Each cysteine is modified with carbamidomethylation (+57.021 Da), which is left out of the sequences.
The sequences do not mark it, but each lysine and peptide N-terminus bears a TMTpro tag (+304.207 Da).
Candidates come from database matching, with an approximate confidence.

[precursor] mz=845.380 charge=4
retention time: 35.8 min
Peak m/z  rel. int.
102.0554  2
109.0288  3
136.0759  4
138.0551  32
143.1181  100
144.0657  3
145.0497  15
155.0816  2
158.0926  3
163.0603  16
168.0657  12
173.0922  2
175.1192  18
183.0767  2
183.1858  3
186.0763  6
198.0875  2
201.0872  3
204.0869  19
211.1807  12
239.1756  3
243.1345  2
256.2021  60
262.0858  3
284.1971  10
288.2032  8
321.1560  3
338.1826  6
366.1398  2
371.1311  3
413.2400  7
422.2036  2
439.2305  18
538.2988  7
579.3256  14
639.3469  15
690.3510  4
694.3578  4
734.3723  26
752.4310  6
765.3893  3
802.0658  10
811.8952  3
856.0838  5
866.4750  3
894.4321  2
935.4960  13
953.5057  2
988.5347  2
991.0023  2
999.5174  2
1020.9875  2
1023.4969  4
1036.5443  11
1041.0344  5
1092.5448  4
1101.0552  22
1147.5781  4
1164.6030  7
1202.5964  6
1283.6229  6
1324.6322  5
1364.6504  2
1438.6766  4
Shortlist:
- AN[+1378.4757]ESRLEEADQLYR picked at isotope +2 (prob. 0.90)
Modifications: an N-glycan of composition HexNAc2Hex6 on N2
Chemical formula: C130[13C]7H223N25[15N]2O70
Monoisotopic mass: 3375.4896 Da
Intensity explained: 37%
Backbone bonds with an ion: 8 of 13
Protein match: Protein O-mannosyl-transferase TMTC3 (TMTC3, Q6ZXV5)
Protein positions: 540-553
Fragment annotation: 102.0554 (imm(E)), 136.0759 (imm(Y)), 138.0551 (HexNAc fragment), 144.0657 (HexNAc fragment), 158.0926 (y1-NH3), 168.0657 (HexNAc-2H2O), 175.1192 (y1), 186.0763 (HexNAc-H2O), 204.0869 (HexNAc), 321.1560 (y2-NH3), 338.1826 (y2), 366.1398 (HexHexNAc), 579.3256 (y4), 690.3510 (y11++), 694.3578 (y5), 734.3723 (Y1+++), 765.3893 (y6), 802.0658 (Y2+++), 811.8952 (y13++), 856.0838 (Y3+++), 894.4321 (y7), 999.5174 (Y0++), 1101.0552 (Y1++), 1202.5964 (Y2++), 1283.6229 (Y3++), 1364.6504 (Y4++)

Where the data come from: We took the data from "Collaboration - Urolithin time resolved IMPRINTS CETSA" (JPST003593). Sample species: Homo sapiens. Sample details: strain: HEK293; material: cells; fraction: 18. Proteolysis: trypsin. Fragment spectra were generated by HCD and measured on Q Exactive.